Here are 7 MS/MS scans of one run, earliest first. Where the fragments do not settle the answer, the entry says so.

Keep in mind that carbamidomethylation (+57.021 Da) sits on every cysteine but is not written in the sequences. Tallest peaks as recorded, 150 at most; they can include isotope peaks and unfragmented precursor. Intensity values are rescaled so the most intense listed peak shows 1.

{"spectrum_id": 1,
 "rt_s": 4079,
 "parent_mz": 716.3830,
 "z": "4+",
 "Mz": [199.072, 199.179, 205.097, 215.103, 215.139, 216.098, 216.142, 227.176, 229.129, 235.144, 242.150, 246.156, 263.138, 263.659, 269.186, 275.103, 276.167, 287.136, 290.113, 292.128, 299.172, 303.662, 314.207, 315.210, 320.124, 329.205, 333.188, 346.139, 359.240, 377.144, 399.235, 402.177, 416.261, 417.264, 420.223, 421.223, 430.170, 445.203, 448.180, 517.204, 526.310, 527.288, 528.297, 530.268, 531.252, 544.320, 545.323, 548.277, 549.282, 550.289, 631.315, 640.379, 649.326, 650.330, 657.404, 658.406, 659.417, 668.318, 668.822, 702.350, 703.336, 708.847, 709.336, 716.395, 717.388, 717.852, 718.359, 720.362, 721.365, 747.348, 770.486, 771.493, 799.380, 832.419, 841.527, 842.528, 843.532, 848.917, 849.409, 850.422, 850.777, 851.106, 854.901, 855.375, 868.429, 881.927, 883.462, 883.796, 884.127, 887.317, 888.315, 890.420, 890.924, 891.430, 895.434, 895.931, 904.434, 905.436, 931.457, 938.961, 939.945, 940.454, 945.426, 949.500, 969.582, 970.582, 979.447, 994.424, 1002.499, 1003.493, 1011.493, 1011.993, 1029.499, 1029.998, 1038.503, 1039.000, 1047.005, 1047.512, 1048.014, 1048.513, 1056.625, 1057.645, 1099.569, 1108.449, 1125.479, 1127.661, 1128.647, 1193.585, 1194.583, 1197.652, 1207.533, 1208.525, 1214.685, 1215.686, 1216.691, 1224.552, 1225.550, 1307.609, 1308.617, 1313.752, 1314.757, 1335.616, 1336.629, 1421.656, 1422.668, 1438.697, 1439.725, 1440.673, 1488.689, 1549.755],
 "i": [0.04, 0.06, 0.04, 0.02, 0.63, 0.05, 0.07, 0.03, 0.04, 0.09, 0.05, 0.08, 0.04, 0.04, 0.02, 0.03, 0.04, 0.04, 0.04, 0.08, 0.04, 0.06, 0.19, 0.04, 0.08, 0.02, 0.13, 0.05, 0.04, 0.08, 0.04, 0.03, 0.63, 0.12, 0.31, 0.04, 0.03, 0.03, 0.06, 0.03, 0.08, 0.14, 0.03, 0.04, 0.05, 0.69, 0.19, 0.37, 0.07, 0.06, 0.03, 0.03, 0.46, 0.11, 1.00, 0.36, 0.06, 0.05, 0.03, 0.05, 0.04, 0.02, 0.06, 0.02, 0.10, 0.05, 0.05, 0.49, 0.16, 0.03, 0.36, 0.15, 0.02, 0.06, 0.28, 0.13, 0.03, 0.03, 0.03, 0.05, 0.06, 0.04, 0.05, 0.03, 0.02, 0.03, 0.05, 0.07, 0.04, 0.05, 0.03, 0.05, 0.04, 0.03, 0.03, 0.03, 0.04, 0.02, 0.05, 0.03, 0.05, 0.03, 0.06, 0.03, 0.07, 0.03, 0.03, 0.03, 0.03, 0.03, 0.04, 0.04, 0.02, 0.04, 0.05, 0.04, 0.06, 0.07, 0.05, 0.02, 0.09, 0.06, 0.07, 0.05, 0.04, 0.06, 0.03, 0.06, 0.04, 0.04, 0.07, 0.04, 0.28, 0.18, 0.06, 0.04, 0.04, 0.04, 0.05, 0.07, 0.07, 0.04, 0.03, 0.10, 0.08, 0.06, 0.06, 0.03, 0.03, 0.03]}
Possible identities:
- TLVYQSTRDENNKVSASQAILQGLAR [firm, 99%]
Fragment assignments: 657.404: y6; 544.320: y5; 215.139: b2; 416.261: y4; 658.406: y6+i; 770.486: y7; 841.527: y8; 1214.685: y12; 545.323: y5+i; 314.207: b3; 1215.686: y12+i; 771.493: y7+i; 527.288: y5-17; 842.528: y8+i; 417.264: y4+i; 1421.656: b12; 1056.625: y10; 235.144: internal VY-28; 292.128: internal YQ; 1422.668: b12+i; 246.156: y2; 1313.752: y13; 969.582: y9; 1314.757: y13+i; 883.796: y24^3+i; 216.142: b2+i; 1216.691: y12+2i; 1193.585: b10; 199.179: internal IL-28; 1127.661: y11; 883.462: y24^3; 242.150: internal LQ; 216.098: internal QS; 1308.617: b11+i; 1038.503: b19-17^2; 884.127: y24^3+2i; 263.138: internal VY; 1011.493: b18^2; 229.129: y2-17; 299.172: internal LQG; 1307.609: b11; 287.136: internal ASQ; 1197.652: y12-17; 359.240: y3; 315.210: b3+i; 1039.000: b19-17^2+i; 399.235: y4-17; 1011.993: b18^2+i; 1194.583: b10+i; 895.931: b16-17^2+i; 938.961: b17-17^2; 640.379: y6-17; 1002.499: b18-18^2; 227.176: internal IL; 949.500: b8; 895.434: b16-17^2; 1549.755: b13; 970.582: y9+i; 843.532: y8+2i; 329.205: y6^2; 868.429: b15^2

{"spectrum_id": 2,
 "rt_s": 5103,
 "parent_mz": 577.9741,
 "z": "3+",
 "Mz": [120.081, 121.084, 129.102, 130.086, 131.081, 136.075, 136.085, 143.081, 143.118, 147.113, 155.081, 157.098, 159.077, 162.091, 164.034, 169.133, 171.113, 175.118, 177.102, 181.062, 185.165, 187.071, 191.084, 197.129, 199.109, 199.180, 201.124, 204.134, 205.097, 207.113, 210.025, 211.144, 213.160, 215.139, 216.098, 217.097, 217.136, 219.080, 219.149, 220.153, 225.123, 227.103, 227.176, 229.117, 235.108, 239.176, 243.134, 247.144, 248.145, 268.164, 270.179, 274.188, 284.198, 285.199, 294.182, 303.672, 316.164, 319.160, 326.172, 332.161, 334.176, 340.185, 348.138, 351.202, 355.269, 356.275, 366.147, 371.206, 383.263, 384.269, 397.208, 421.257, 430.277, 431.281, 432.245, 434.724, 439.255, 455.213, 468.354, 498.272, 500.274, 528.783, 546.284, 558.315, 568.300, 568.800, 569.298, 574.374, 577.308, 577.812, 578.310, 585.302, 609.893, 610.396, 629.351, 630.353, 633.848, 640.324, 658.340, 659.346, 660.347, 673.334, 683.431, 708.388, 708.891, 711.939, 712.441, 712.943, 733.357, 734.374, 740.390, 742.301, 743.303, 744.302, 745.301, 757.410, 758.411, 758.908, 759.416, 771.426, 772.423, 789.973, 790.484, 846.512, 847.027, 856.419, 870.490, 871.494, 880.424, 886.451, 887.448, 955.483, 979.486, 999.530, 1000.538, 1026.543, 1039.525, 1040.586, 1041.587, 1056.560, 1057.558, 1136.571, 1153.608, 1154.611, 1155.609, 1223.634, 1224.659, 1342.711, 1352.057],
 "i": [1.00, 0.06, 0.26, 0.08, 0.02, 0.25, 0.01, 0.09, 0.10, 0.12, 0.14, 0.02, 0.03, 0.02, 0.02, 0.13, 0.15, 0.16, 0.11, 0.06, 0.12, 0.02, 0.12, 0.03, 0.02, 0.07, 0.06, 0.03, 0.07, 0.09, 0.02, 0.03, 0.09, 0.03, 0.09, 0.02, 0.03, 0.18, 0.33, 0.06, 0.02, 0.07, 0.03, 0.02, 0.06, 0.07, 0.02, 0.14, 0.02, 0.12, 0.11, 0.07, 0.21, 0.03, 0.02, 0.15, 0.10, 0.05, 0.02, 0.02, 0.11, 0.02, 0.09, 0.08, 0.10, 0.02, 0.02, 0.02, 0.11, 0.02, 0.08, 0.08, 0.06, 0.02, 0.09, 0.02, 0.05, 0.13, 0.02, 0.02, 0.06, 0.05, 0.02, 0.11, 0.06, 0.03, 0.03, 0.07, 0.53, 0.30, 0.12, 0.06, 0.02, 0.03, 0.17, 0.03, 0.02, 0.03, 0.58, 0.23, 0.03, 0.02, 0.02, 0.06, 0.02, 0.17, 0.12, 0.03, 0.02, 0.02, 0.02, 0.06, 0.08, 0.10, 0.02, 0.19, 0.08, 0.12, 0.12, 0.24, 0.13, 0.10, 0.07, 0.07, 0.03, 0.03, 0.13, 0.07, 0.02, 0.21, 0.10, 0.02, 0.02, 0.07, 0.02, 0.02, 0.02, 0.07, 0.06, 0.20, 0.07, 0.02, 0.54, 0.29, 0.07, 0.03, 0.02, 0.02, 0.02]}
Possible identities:
- SQTSFRLEVVSFGFK [good, 95%]
Fragment assignments: 120.081: F immonium; 129.102: y1-18; 147.113: y1; 759.416: y13^2+i; 758.908: y13^2; 334.176: y3-17; 216.098: b2; 130.086: y1-17; 351.202: y3; 708.388: y12^2; 121.084: F immonium+i; 585.302: y5; 498.272: y4; 708.891: y12^2+i; 294.182: y2
Another precursor seems to contribute: VFSMIPGLEQAHFVR (3+), giving 175.118: y1; 247.144: b2; 274.188: y2; 421.257: y3; 558.315: y4; 629.351: y5; 757.410: y6; 886.451: y7; 999.530: y8; 1056.560: y9; 1153.608: y10

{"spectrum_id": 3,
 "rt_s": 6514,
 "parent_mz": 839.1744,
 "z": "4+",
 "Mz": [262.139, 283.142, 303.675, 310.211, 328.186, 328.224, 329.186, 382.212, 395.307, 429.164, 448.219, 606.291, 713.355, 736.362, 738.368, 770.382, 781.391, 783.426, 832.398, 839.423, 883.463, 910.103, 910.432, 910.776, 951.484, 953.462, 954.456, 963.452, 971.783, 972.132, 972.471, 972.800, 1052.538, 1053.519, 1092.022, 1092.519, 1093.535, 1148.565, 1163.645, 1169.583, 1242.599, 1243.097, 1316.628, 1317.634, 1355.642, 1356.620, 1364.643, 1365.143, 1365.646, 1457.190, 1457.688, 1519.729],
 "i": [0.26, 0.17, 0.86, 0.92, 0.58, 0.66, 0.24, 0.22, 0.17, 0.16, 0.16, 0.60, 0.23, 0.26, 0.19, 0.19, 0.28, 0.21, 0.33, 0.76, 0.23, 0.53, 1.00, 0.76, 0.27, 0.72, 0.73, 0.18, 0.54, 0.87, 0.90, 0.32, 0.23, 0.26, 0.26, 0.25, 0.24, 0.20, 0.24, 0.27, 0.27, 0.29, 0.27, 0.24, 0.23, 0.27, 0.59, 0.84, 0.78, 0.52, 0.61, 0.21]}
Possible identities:
- LITIGGAPFSTLKEFDENSRLEETVGTWDK [good, 90%]
Fragment assignments: 910.432: y23^3+i; 310.211: b3-18; 1365.143: y23^2+i; 1365.646: y23^2+2i; 954.456: y16-18^2; 328.224: b3; 1457.688: y26^2+i; 606.291: y5; 1364.643: y23^2; 971.783: y26^3; 910.103: y23^3; 1457.190: y26^2; 832.398: y14^2; 1243.097: y21^2+i; 1316.628: y11-17; 1242.599: y21^2; 1092.022: y18^2; 262.139: y2; 1092.519: y18^2+i; 1317.634: y11-17+i; 1355.642: y23-18^2; 1148.565: y19^2; 963.452: y16^2; 283.142: internal GGAP; 448.219: y3

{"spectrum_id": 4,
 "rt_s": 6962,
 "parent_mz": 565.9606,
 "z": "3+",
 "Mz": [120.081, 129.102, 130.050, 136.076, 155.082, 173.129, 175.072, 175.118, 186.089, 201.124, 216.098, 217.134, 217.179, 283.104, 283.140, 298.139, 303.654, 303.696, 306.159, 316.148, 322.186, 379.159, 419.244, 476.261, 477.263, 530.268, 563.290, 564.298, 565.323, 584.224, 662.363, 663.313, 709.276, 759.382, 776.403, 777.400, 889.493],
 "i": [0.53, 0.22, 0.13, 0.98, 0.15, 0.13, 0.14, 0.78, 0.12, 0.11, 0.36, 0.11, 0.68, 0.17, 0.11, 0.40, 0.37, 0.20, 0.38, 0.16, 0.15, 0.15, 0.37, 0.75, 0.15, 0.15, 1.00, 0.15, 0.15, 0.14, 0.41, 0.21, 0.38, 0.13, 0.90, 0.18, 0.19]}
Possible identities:
- DSILTNYLNVSPFGR [firm, 99%]
Fragment assignments: 563.290: y5; 136.076: Y immonium; 776.403: y7; 175.118: y1; 476.261: y4; 120.081: F immonium; 662.363: y6; 298.139: b3-18; 216.098: internal TN; 889.493: y8; 777.400: y7+i; 316.148: b3; 477.263: y4+i; 564.298: y5+i; 379.159: internal TNY; 175.072: a2; 759.382: y7-17; 173.129: internal SI-28; 201.124: internal SI

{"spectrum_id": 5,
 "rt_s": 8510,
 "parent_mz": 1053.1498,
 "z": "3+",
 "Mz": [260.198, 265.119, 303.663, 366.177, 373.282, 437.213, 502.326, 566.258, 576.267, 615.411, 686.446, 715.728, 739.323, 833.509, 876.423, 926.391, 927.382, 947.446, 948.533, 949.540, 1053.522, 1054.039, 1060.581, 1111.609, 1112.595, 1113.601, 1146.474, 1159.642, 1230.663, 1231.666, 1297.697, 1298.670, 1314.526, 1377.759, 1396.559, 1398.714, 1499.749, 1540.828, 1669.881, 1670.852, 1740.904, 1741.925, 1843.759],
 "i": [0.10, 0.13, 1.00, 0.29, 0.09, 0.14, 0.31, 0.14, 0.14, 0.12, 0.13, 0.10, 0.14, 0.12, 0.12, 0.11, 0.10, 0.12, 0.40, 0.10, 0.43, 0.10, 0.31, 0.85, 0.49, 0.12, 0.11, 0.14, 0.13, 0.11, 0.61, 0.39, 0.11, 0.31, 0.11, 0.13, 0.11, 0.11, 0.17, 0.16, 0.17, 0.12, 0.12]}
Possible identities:
- EYGYYHLSNDATEDTTWYDFALEILK [good, 90%]
Fragment assignments: 1111.609: y9; 1297.697: y10; 948.533: y8; 502.326: y4; 686.446: y6; 265.119: a2; 1398.714: y11; 615.411: y5; 833.509: y7; 1843.759: b16-17; 926.391: b7; 1396.559: b12-18; 1499.749: y12; 949.540: y8+i; 260.198: y2; 373.282: y3

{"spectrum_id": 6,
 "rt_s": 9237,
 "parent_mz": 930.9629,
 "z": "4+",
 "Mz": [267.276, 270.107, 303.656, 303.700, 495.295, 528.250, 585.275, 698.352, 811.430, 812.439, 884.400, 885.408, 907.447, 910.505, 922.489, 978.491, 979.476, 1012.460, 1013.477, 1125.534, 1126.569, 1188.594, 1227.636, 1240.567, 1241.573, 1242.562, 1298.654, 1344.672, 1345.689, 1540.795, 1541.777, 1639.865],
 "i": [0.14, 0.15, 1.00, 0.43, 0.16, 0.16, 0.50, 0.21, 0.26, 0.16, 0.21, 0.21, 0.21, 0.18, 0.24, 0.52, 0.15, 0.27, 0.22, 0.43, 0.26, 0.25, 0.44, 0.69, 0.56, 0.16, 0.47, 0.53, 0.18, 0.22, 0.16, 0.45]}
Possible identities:
- VSAERDPEQIDWAADGVEIVLEATGFFASKAAAEK [good, 90%]
Fragment assignments: 1240.567: b11; 1241.573: b11+i; 1298.654: y13; 1639.865: y16; 1227.636: y12; 1125.534: b10; 1012.460: b9; 811.430: y16-18^2; 1126.569: y11; 922.489: y9; 1540.795: y15; 884.400: b8; 885.408: b8+i

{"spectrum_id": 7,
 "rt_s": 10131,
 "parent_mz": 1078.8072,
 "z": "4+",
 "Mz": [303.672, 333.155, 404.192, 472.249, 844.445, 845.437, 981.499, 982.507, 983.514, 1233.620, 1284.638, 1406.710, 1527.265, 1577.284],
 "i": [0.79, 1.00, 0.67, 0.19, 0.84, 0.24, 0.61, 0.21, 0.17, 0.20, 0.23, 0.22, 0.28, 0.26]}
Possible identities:
- ANFALGGITNAMVELLEEGLVDKILDVQDFDHPSAVSLDR [tentative, 60%]
Fragment assignments: 333.155: b3; 844.445: y8; 404.192: b4; 981.499: y9; 845.437: b9; 1284.638: y23^2; 982.507: y9+i; 472.249: y4-18; 983.514: y9+2i

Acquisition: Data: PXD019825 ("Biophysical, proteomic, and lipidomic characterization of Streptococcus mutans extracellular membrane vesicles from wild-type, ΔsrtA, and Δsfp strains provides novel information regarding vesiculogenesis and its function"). This one is from Streptococcus mutans serotype C. The sample: material: cytoplasmic membrane; medium: Terleckyj defined medium; genotype: wild type. enzyme=trypsin. Instrument: Q Exactive HF.